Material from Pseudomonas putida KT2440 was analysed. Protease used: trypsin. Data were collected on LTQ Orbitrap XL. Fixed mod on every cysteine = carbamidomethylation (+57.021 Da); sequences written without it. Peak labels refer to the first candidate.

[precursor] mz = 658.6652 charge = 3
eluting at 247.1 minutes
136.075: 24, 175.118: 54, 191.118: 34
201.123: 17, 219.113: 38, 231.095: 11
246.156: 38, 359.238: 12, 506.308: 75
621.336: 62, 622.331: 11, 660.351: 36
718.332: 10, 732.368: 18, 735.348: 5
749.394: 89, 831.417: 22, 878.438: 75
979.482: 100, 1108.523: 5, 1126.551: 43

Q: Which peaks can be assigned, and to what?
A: y8+ 979.482, y6+ 749.394, y4+ 506.308, y7+ 878.438, y5+ 621.336, y1+ 175.118, y9+ 1126.551, b2+ 219.113, y2+ 246.156, a2+ 191.118, y6-NH3+ 732.368, internal-LS 201.123, y3+ 359.238, internal-TE 231.095, b7+ 735.348

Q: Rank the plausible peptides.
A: FAANLSMLFTEQDFLAR
Conf.: very high, 99%

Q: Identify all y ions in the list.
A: y1, y2, y3, y4, y5, y6, y7, y8 and y9.

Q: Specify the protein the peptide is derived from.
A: Hydroxypyruvate isomerase (hyi, Q88F02), residues 4 to 20.